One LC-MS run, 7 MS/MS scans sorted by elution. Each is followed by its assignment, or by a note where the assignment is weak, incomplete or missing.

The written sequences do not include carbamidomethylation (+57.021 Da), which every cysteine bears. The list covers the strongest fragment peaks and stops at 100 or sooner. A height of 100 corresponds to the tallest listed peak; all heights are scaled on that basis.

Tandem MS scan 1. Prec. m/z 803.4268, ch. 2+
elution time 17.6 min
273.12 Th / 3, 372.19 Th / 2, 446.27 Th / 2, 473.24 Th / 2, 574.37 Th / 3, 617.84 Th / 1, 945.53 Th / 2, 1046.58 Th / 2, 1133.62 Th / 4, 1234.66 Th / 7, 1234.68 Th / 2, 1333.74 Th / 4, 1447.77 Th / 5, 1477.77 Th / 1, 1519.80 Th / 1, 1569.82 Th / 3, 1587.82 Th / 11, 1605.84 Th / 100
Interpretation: SANVTSTEEIKGNKK
Confidence: 99%
Explained intensity: 88%
What each peak is: y4 at 446.27; y5 at 574.37; y8 at 945.53; y9 at 1046.58; y10 at 1133.62; y11 at 1234.66; y11^2+ at 617.84; y12 at 1333.74; y13 at 1447.77; b3 at 273.12; b4 at 372.19; b5 at 473.24; precursor at 1605.84

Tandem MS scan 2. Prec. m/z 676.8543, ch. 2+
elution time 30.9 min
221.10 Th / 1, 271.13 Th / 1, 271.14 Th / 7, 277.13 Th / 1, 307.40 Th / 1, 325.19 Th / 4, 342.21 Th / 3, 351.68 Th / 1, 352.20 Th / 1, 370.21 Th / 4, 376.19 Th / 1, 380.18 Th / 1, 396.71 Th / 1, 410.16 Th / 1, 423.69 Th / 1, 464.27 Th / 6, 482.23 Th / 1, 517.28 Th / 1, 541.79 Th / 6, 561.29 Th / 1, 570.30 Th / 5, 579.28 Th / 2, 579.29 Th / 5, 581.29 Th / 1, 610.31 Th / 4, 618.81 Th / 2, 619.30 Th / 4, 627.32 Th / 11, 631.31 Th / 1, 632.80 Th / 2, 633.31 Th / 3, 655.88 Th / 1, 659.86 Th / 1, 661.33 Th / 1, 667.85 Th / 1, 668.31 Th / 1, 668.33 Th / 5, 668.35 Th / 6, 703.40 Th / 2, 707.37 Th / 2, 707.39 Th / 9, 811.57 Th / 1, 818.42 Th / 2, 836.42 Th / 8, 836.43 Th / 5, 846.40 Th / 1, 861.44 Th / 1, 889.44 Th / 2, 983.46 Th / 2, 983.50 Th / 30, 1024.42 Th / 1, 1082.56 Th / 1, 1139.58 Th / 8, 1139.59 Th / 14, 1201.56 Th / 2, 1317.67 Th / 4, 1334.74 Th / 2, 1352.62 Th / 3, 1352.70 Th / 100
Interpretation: VNGVFEKDFAAR
Confidence: 99%
Explained intensity: 72%
What each peak is: y4 at 464.27; y5 at 579.29; y6 at 707.39; y7 at 836.42; y8 at 983.50; y9 at 1082.56; y9^2+ at 541.79; y10 at 1139.58; y10^2+ at 570.30; y11^2+ at 627.32; b3 at 271.14; b4 at 370.21; b5 at 517.28; b8 at 889.44; y7-18 at 818.42; y11-17^2+ at 618.81; b4-18 at 352.20; a4 at 342.21; precursor-18^2+ at 667.85; precursor-17^2+ at 668.33; precursor at 1352.70; VFE internal at 376.19

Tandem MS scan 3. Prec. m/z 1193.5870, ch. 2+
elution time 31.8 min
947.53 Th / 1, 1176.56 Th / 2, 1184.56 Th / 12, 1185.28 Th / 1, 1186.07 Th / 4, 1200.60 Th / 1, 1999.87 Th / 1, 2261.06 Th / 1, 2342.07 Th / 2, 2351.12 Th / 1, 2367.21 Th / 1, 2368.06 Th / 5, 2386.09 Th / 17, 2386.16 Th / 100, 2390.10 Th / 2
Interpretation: QLGADHVIISTDDSQMEDVKGK
Confidence: 60%
What each peak is: b9 at 947.53; precursor-18^2+ at 1184.56; precursor at 2386.16

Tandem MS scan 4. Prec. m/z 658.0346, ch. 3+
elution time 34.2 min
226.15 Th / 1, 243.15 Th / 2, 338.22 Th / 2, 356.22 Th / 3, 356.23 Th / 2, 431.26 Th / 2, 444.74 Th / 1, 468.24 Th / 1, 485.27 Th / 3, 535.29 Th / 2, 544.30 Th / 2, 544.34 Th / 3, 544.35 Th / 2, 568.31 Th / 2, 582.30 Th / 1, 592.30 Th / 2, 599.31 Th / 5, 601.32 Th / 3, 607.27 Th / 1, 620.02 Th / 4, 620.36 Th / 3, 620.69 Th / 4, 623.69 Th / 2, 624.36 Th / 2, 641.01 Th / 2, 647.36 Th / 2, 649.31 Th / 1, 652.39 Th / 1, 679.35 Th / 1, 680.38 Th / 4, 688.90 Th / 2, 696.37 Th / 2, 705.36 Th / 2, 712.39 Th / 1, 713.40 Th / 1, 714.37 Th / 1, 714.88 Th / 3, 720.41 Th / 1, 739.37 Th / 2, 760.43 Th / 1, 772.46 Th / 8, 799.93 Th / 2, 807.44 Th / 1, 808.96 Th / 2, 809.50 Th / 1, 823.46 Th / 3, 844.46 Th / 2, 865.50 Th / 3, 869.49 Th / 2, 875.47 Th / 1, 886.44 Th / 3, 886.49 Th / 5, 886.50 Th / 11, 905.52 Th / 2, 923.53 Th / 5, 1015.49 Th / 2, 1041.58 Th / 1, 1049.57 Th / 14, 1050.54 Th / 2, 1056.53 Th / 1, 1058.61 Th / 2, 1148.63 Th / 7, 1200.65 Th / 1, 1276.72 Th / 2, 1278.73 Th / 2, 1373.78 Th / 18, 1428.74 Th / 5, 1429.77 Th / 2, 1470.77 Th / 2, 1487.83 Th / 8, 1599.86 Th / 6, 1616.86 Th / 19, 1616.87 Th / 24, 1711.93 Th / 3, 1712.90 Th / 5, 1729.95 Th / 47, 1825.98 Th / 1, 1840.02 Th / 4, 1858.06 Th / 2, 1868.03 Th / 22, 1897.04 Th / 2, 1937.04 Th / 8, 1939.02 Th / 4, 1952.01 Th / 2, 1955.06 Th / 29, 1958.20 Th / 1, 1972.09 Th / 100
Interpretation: NKIENPKVYNLDINGLK
Confidence: 99%
Explained intensity: 64%
What each peak is: y4 at 431.26; y5 at 544.35; y7 at 772.46; y8 at 886.50; y9 at 1049.57; y10 at 1148.63; y11 at 1276.72; y12 at 1373.78; y13 at 1487.83; y14 at 1616.86; y15 at 1729.95; y16 at 1858.06; y16^3+ at 620.02; b2 at 243.15; b3 at 356.23; b4 at 485.27; b5 at 599.31; b6 at 696.37; b8 at 923.53; b10 at 1200.65; b12 at 1428.74; b12^2+ at 714.88; b15 at 1712.90; b16 at 1825.98; y8-17 at 869.49; y14-17 at 1599.86; y14-18^2+ at 799.93; y15-18 at 1711.93; y16-18 at 1840.02; b3-18 at 338.22; b4-17 at 468.24; b6-17 at 679.35; b7-17 at 807.44; b8-18 at 905.52; b9-17^2+ at 535.29; b10-17^2+ at 592.30; precursor at 1972.09; PK internal at 226.15

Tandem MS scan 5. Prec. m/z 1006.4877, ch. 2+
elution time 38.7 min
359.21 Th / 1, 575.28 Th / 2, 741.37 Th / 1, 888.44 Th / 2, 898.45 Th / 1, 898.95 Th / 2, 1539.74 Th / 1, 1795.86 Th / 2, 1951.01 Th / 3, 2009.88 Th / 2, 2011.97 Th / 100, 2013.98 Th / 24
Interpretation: TDEKPVAFTLGYDTDPSR
Confidence: 90%
Explained intensity: 79%
What each peak is: y3 at 359.21; y5 at 575.28; y16 at 1795.86; y16^2+ at 898.45; b7 at 741.37; b8 at 888.44; precursor at 2011.97; y16^2+ isotope at 898.95

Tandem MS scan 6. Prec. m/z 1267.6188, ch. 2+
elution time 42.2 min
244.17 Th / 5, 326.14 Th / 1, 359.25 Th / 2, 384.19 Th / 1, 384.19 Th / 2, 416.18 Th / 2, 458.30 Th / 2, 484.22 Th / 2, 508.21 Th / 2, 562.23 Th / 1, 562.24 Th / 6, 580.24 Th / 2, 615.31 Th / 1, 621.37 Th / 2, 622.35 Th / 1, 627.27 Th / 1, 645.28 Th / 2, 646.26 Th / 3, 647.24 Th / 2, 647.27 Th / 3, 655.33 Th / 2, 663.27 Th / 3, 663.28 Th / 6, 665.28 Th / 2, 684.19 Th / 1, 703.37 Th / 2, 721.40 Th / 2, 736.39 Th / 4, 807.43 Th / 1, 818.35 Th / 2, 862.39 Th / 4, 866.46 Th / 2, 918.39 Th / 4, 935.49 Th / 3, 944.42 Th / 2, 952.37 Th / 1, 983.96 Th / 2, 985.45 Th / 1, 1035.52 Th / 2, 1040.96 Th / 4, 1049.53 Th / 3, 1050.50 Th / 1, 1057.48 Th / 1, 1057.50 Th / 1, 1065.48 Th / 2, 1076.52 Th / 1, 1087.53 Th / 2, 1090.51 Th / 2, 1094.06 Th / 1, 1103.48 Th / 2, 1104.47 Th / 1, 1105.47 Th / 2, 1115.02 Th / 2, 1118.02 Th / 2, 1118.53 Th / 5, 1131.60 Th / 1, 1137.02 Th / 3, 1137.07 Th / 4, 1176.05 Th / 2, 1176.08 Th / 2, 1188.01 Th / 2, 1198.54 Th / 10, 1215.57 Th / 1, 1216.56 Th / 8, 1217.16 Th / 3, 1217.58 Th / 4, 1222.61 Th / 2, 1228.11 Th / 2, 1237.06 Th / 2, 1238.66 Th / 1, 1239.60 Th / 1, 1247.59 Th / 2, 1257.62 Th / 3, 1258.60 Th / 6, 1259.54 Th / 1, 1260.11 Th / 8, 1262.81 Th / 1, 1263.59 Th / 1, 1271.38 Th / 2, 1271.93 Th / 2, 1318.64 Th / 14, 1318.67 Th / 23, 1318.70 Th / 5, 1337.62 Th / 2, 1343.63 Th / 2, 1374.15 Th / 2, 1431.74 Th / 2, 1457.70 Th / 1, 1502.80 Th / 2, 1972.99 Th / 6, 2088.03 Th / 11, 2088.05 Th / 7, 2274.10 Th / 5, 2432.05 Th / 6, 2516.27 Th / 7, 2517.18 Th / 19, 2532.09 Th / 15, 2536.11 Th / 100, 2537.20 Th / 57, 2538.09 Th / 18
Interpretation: TCSVNTPTGNAIPTANAGADYTIPK
Confidence: 99%
Explained intensity: 19%
What each peak is: y2 at 244.17; y4 at 458.30; y5 at 621.37; y6 at 736.39; y7 at 807.43; y9 at 935.49; y10 at 1049.53; y13 at 1318.67; y14 at 1431.74; y15 at 1502.80; y20 at 1972.99; y23^2+ at 1137.07; b5 at 562.23; b6 at 663.27; b9 at 918.39; b11 at 1103.48; b12 at 1216.56; y21-17^2+ at 1035.52; b6-18 at 645.28; b6-17 at 646.26; b12-18 at 1198.54; precursor-18^2+ at 1258.60

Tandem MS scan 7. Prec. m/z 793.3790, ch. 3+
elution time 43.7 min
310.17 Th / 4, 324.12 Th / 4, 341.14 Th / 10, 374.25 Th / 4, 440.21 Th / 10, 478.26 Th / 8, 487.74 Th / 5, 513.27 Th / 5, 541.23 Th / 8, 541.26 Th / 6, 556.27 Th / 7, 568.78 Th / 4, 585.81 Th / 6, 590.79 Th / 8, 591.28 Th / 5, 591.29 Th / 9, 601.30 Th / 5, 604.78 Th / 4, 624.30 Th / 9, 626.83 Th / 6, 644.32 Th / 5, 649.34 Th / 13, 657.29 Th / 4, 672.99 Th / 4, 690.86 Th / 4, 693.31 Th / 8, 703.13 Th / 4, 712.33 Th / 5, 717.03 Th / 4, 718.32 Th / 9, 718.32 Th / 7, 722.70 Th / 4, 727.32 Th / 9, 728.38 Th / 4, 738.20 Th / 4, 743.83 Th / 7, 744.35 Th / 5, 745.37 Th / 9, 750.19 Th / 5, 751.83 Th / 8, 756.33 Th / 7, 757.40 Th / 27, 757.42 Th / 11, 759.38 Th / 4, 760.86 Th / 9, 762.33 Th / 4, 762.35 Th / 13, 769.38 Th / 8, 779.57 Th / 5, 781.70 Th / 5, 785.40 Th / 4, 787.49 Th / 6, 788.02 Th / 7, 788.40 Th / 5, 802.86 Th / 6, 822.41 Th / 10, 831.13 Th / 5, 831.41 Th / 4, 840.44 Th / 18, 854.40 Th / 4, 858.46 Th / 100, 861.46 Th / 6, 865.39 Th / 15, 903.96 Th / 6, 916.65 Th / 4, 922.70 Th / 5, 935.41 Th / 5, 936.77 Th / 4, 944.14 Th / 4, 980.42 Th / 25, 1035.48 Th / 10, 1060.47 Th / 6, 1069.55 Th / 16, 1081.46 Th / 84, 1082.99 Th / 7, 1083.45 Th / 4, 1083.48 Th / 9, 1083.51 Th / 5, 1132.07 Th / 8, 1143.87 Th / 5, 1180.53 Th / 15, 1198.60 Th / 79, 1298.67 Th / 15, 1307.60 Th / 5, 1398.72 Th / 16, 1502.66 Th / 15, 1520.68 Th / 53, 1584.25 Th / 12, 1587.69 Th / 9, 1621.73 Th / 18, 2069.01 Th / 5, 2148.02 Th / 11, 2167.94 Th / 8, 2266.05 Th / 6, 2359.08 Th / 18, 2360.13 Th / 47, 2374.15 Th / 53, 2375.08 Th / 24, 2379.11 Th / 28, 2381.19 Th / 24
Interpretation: ITEKADVTPNEVTDFYNMYK
Confidence: 99%
Explained intensity: 49%
What each peak is: y2 at 310.17; y5 at 718.32; y6 at 865.39; y7 at 980.42; y8 at 1081.46; y8^2+ at 541.23; y9 at 1180.53; y11^2+ at 712.33; y12 at 1520.68; y13 at 1621.73; b7 at 757.40; b8 at 858.46; b9^2+ at 478.26; b10 at 1069.55; b11 at 1198.60; b12^2+ at 649.34; b13 at 1398.72; y12-18 at 1502.66; y12-18^2+ at 751.83; y13-17^2+ at 802.86; b8-18 at 840.44; b11-18^2+ at 590.79; b11-17^2+ at 591.29; b13-18^2+ at 690.86; PNE internal at 341.14; PNEV internal at 440.21; PNEVT internal at 541.26

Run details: This one is from Chryseobacterium nematophagum. Recorded for this sample: material: culture supernatant (secreted proteins); genotype: wild type; time: overnight culture; extract: TCA precipitation. Enzymatic digestion was performed using trypsin. Mass spectrometer: timsTOF HT.